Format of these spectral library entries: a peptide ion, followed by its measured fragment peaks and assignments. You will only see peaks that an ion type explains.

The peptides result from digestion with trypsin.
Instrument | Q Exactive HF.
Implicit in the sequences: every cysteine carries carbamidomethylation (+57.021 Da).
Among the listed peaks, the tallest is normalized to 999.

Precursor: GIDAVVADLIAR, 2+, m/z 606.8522
143.12 682 a2
158.09 183 y1-17
171.11 415 b2
175.12 999 y1
286.14 624 b3
329.18 137 a4
357.17 265 b4
472.32 206 y4
587.35 181 y5
658.39 458 y6
757.45 905 y7
856.52 287 y8
927.55 86 y9
Certainty: confident

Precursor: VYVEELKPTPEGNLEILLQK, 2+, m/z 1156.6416
101.07 92 immonium Q
129.10 925 y1-18
130.09 148 y1-17
136.08 456 immonium Y
147.11 276 y1
171.11 96 internal-PT-28
199.11 76 internal-PT
199.18 90 internal-IL-28
201.12 128 internal-VE-28
215.14 113 internal-EL-28
227.17 124 internal-IL
228.13 69 internal-NL
229.12 295 internal-VE
235.14 420 a2
242.15 188 internal-LQ
242.19 187 internal-LK
243.13 148 internal-EL
257.16 248 y2-18
258.14 396 y2-17
259.09 200 internal-EE
263.14 825 b2
275.17 262 y2
354.17 64 internal-EEL-18
358.16 542 internal-VEE
362.21 321 b3
371.23 85 y3-17
372.18 241 internal-EEL
388.25 351 y3
392.18 213 internal-YVE
471.24 250 internal-VEEL
473.24 72 b4-18
491.25 306 b4
501.34 330 y4
511.25 87 internal-PEGNL
521.22 423 internal-YVEE
592.30 201 a5
602.28 89 b5-18
614.42 170 y5
620.29 557 b5
705.38 142 a6
715.37 71 b6-18
728.87 79 b13^2
729.37 88 b13^2 isotope
733.38 382 b6
743.47 70 y6
785.41 153 b14^2
790.46 174 y14^2
849.93 134 b15^2
861.47 92 b7
1027.62 94 y9
1059.57 146 b9
1253.71 401 y11
1354.77 68 y12
1433.81 89 y13-18
1434.79 131 y13-17
1451.81 999 y13
1579.91 176 y14
1698.84 67 b15
Certainty: confident